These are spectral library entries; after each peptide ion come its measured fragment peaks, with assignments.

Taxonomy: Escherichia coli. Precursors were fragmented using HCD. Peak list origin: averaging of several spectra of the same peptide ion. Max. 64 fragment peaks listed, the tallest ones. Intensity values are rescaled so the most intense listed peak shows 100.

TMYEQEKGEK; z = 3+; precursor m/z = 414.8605
Masse 101.071, Int. 33.3 immonium Q; Masse 102.055, Int. 29.4 immonium E; Masse 104.053, Int. 12.5 immonium M; Masse 110.072, Int. 39.0; Masse 129.066, Int. 16.1; Masse 129.102, Int. 98.4 y1-H2O; Masse 130.087, Int. 33.9 y1-NH3; Masse 136.076, Int. 100.0 immonium Y; Masse 147.113, Int. 58.5 y1; Masse 157.097, Int. 96.3
Masse 175.119, Int. 34.2; Masse 205.101, Int. 57.9 a2; Masse 265.119, Int. 37.9; Masse 293.114, Int. 20.1; Masse 303.433, Int. 64.5; Masse 333.179, Int. 18.0 y3; Masse 343.233, Int. 52.6; Masse 424.213, Int. 15.7 y7^2; Masse 505.744, Int. 73.4 y8^2; Masse 511.327, Int. 46.7
Masse 525.278, Int. 47.2; Masse 582.330, Int. 33.0; Masse 582.828, Int. 34.1; Masse 718.374, Int. 38.2 y6; Masse 847.413, Int. 27.5 y7
ID confidence: 99%

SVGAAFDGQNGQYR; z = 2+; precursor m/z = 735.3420
Masse 110.072, Int. 10.7; Masse 114.092, Int. 6.9; Masse 120.081, Int. 30.5 immonium F; Masse 129.066, Int. 11.8 int(GA); Masse 129.102, Int. 25.3; Masse 136.076, Int. 15.3 immonium Y; Masse 155.081, Int. 10.5; Masse 159.113, Int. 100.0 a2; Masse 175.119, Int. 23.2 y1; Masse 183.113, Int. 5.5
Masse 185.128, Int. 7.2; Masse 186.087, Int. 13.0 int(GQ); Masse 187.108, Int. 42.0 b2; Masse 191.118, Int. 9.6 int(AF-CO); Masse 200.103, Int. 28.0 int(GAA); Masse 213.123, Int. 7.6; Masse 219.113, Int. 4.0 int(AF); Masse 226.118, Int. 7.6 b3-H2O; Masse 228.134, Int. 6.4 int(VGA); Masse 244.129, Int. 81.0 b3
Masse 270.144, Int. 7.8; Masse 287.171, Int. 13.5 a4; Masse 297.155, Int. 15.0 b4-H2O; Masse 315.166, Int. 20.5 b4; Masse 334.139, Int. 6.2 int(AFD); Masse 338.181, Int. 12.6 y2; Masse 340.197, Int. 5.5; Masse 341.181, Int. 5.7; Masse 368.193, Int. 18.1 b5-H2O; Masse 386.203, Int. 9.6 b5
Masse 523.261, Int. 16.8 y4; Masse 637.306, Int. 22.3 y5; Masse 765.363, Int. 7.6 y6; Masse 822.385, Int. 76.4 y7; Masse 937.411, Int. 69.5 y8; Masse 1067.457, Int. 3.9 y9-NH3; Masse 1084.480, Int. 62.0 y9; Masse 1155.516, Int. 45.1 y10; Masse 1283.574, Int. 30.3 y12
ID confidence: 99%